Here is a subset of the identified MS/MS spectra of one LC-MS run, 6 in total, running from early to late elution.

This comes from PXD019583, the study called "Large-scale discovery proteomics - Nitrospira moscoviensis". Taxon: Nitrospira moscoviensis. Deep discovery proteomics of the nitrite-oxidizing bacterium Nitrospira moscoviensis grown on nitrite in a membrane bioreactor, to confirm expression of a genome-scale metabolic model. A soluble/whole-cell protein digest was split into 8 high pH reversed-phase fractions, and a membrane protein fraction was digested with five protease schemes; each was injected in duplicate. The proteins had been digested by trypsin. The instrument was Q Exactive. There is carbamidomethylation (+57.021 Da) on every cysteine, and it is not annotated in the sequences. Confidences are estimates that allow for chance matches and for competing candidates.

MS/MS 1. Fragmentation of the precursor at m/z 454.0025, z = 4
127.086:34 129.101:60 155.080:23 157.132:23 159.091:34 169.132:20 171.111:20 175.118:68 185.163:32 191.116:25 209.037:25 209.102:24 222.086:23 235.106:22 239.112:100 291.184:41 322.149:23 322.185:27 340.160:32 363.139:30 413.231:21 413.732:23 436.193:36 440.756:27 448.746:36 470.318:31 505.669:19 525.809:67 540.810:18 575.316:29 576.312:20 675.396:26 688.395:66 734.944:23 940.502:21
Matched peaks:
- 175.118: y1
- 688.395: y6
- 448.746: y8++
- 575.316: y5
- 322.185: int IAH
- 413.231: y7++
- 540.810: y10++
Putative peptide: LKQFSEAIAHLTEAVR, probability 90%
Molecular formula: C81H133N23O24 | Error: -4.7 ppm | Share of listed intensity explained: 23% | Cleavages seen: 6 of 15 | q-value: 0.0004 | Protein's organism: Nitrospira moscoviensis

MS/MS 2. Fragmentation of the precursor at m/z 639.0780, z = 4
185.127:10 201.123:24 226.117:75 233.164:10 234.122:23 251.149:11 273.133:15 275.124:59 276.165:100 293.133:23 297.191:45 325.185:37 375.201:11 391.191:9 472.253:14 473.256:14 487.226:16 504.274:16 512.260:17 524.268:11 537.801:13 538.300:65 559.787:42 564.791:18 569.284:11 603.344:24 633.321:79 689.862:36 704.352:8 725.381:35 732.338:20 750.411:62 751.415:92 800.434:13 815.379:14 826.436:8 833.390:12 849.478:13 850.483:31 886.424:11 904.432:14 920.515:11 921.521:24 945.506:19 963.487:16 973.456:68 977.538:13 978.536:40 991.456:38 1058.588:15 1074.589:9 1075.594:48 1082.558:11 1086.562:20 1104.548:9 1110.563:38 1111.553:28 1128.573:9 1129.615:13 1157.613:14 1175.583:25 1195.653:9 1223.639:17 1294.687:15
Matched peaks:
- 633.321: y11++
- 973.456: b9-H2O
- 275.124: y2-H2O
- 559.787: y10++
- 991.456: b9
- 689.862: y12++
- 725.381: y13++
- 1175.583: b11
- 293.133: y2
- 234.122: a2
- 732.338: b6
- 512.260: b4
- 487.226: b9-H2O++
- 815.379: b7-H2O
- 904.432: b8
- 833.390: b7
- 886.424: b8-H2O
- 569.284: b5
- 375.201: b3
- 524.268: y9++
- 1104.548: b10
- 704.352: a6
Putative peptide: NFLHGYTASLAIFAERPTGTIHH, probability 99%
Molecular formula: C117H173N33O32 | Error: -3.7 ppm | Share of listed intensity explained: 35% | Cleavages seen: 13 of 22 | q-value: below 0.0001 | Protein's organism: Nitrospira moscoviensis
Apparently also in the isolation window: SLPGAVFVLDTR [z=2] - b2 201.123, y2 276.165, y3 391.191, y4 504.274, y5 603.344, y6 750.411, y7 849.478, y8 920.515, y9 977.538, y10 1074.589

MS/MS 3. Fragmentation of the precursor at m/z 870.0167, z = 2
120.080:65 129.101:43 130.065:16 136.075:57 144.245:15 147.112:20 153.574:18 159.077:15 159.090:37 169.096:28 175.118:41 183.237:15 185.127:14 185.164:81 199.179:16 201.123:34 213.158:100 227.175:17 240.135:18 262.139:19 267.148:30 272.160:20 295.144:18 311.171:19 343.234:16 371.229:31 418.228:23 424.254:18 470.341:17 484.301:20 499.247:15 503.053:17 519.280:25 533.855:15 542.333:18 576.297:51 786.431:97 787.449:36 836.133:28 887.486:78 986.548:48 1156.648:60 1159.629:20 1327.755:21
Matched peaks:
- 213.158: b2
- 786.431: y8
- 185.164: a2
- 887.486: y9
- 1156.648: y12
- 576.297: y6
- 986.548: y10
- 129.101: y1-H2O
- 201.123: int VT
- 371.229: int VTGL
- 519.280: y5
- 418.228: y4
- 147.112: y1
- 272.160: int TGL
- 262.139: y2
- 159.077: int TG
Putative peptide: IVVTGLGLVTPLGTGVDK, probability 99%
Molecular formula: C79H139N19O24 | Error: -3.0 ppm | Share of listed intensity explained: 53% | Cleavages seen: 10 of 17 | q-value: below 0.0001 | Protein's organism: Nitrospira moscoviensis

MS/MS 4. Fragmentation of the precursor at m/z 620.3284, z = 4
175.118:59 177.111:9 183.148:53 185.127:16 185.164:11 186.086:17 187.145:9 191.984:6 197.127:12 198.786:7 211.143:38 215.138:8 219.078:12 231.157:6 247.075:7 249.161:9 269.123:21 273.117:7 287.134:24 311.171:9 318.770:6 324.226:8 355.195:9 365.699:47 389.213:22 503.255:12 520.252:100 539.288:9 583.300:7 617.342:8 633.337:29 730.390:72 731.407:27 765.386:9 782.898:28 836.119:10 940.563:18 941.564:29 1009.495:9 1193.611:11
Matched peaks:
- 520.252: y4
- 730.390: y6
- 175.118: y1
- 183.148: int PI-CO
- 365.699: y6++
- 211.143: int PI
- 633.337: y5
- 782.898: b15++
- 287.134: b3
- 389.213: y3
- 269.123: b3-H2O
- 186.086: b2
- 185.127: int LA
- 197.127: int TL-H2O
- 187.145: int TL-CO
- 215.138: int TL
- 273.117: y2-NH3
Putative peptide: ANTLGVSIDKHLAEDLAPIMVDR, probability 90%
Molecular formula: C107H180N30O35S | Error: -4.2 ppm | Share of listed intensity explained: 69% | Cleavages seen: 8 of 22 | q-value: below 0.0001 | Protein's organism: Nitrospira moscoviensis

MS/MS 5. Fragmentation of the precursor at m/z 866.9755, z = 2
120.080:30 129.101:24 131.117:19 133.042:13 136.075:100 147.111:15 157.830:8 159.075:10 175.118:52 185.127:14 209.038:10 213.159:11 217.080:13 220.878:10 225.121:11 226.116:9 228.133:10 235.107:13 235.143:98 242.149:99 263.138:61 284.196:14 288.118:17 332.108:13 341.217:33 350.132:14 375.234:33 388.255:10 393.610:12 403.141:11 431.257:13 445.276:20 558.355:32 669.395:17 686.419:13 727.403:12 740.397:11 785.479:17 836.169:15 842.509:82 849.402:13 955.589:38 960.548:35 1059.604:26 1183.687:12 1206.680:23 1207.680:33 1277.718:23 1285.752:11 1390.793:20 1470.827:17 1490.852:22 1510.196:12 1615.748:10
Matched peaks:
- 136.075: imm(Y)
- 242.149: int QL
- 235.143: a2
- 842.509: y9
- 263.138: b2
- 955.589: y10
- 341.217: int VQL
- 558.355: y6
- 129.101: y1-H2O
- 445.276: y5
- 669.395: y7-NH3
- 785.479: y8
- 288.118: int ADT
- 1470.827: y15
- 147.111: y1
- 350.132: int YAD
- 284.196: int LLG
- 185.127: int AL
- 332.108: int DTD
- 217.080: int DT
- 235.107: int YA
- 686.419: y7
- 1183.687: y12
- 727.403: y15-NH3++
- 403.141: int ADTD
- 388.255: y4
- 228.133: int VQ
Putative peptide: VYADTDLLGVQLGGALK, probability 99%
Molecular formula: C78H129N19O25 | Error: -2.5 ppm | Share of listed intensity explained: 62% | Cleavages seen: 10 of 16 | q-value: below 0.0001 | Protein's organism: Nitrospira moscoviensis

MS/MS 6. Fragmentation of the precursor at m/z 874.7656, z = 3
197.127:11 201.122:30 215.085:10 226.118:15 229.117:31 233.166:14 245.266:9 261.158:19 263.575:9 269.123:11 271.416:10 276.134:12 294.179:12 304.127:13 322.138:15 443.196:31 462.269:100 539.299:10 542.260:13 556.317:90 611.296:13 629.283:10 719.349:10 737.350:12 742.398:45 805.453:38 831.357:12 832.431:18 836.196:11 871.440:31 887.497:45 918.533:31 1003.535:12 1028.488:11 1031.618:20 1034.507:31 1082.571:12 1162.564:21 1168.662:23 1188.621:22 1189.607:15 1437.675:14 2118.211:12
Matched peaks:
- 556.317: y5
- 742.398: y6
- 871.440: y7
- 1034.507: y8
- 1162.564: y9
- 1437.675: y11
- 269.123: int PGN
- 719.349: y11++
- 539.299: y5-NH3
Putative peptide: IKEVSPEAMTVFQQYEWPGNIR, probability 90%
Molecular formula: C119H180N30O35S | Error: -7.6 ppm | Share of listed intensity explained: 28% | Cleavages seen: 6 of 21 | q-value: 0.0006 | Protein's organism: Nitrospira moscoviensis
Apparently also in the isolation window: GTYIFHLIPSGILYR [z=2] - b3 322.138, y7 805.453, b7 832.431, y8 918.533, y9 1031.618